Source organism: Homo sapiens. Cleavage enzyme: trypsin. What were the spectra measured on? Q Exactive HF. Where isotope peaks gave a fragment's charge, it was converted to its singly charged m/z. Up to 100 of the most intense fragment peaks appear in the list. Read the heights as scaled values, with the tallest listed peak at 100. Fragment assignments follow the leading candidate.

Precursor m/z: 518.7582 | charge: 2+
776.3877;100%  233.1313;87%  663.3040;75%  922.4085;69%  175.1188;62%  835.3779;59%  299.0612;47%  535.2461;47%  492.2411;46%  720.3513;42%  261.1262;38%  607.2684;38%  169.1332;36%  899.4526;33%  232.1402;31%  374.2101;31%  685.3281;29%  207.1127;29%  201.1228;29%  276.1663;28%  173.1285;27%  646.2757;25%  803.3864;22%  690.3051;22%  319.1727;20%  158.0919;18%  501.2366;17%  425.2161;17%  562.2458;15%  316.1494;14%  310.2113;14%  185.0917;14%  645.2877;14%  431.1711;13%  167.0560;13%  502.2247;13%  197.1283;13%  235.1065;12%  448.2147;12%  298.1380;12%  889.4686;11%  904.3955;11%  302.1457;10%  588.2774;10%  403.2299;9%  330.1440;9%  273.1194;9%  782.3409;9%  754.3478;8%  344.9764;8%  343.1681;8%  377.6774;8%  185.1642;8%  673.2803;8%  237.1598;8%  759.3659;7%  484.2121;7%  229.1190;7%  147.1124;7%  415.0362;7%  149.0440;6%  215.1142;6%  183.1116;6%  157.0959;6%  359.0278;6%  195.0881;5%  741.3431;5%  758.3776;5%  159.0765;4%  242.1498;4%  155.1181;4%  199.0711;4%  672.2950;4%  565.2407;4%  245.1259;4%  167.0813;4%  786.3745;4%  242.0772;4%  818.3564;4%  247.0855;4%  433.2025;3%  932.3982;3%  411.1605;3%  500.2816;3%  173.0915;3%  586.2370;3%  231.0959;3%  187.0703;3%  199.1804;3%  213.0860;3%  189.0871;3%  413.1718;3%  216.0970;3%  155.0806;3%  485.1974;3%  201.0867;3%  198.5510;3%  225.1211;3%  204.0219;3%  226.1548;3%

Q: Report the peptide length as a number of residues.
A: 9 amino acid residues.

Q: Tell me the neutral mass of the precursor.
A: 1035.502 Da, found by subtracting 1.00728 from the m/z and multiplying the difference by 2.

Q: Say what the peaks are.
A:
| m/z | ion |
|---|---|
| 175.1188 | y1 +R |
| 232.1402 | y2 +G |
| 448.2147 | y4 +SE |
| 535.2461 | y5 +S |
| 663.3040 | y6 +Q |
| 776.3877 | y7 +L |
| 889.4686 | y8 +L |
| 261.1262 | b2 +M(ox)L |
| 374.2101 | b3 +L |
| 158.0919 | y1-NH3 |
| 215.1142 | y2-NH3 |
| 343.1681 | y3-H2O |
| 216.0970 | y4-NH3^2+ |
| 645.2877 | y6-H2O |
| 646.2757 | y6-NH3 |
| 758.3776 | y7-H2O |
| 759.3659 | y7-NH3 |
| 197.1283 | b2-CH4SO |
| 310.2113 | b3-CH4SO |
| 233.1313 | a2 |

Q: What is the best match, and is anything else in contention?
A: M(ox)LLQSSEGR [0.98]

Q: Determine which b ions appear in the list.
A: b2 and b3.

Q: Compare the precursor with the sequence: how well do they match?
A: The calculated m/z comes out at 518.7582, for an error of 0.0 ppm.